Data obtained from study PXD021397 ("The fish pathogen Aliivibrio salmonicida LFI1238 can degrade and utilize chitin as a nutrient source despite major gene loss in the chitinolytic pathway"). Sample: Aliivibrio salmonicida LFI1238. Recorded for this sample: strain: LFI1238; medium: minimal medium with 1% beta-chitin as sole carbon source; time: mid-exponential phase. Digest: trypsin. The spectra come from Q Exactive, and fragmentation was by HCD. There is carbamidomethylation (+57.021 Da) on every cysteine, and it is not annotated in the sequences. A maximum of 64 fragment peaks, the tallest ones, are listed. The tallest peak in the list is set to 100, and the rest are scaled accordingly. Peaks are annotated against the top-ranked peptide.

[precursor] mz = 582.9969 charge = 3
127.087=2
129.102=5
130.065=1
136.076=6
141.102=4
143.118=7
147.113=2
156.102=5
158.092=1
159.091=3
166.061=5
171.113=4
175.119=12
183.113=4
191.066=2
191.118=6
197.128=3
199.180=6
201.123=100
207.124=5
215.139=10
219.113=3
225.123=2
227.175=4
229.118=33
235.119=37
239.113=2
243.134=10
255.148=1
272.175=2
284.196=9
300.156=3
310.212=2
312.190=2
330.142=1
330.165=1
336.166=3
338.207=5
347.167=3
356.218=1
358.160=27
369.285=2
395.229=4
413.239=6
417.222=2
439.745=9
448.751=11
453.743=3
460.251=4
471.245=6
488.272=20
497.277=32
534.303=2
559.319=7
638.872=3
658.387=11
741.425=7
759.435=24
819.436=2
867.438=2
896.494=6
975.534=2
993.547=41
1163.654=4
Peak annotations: a2 201.123; y9 993.547; internal PH 235.119; b2 229.118; y9++ 497.277; b3 358.160; y7 759.435; y9-H2O++ 488.272; y1 175.119; y8++ 448.751; y6 658.387; internal IE 243.134; internal IE-CO 215.139; y8-H2O++ 439.745; internal LIG 284.196; y5 559.319; y7-H2O 741.425; internal IG-CO 143.118; internal ELIG 413.239; y8 896.494; b4 471.245; internal LI-CO 199.180; internal IEL-H2O 338.207; internal PH-CO 207.124; internal LI 227.175; y4 460.251; y11 1163.654; internal IG 171.113; y12++ 638.872; y3 347.167; internal PHT 336.166; internal HT 239.113; internal IE-H2O 225.123; y9-H2O 975.534; internal PHTVV 534.303; y1-NH3 158.092; internal IEL 356.218; y3-NH3 330.142; a3 330.165
Assignment: DIELIGIPHTVVIGDR
Match confidence: confident, 99%
Modified residues: none
Error: +0.7 ppm
Matched intensity: 86%
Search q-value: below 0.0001
From protein: Proline--tRNA ligase (proS, B6EHZ8)
Position in protein: 522-537
Observed mass: 1745.969 Da
Residues the ladder does not order: D1-I2, G6-I7, G14-D15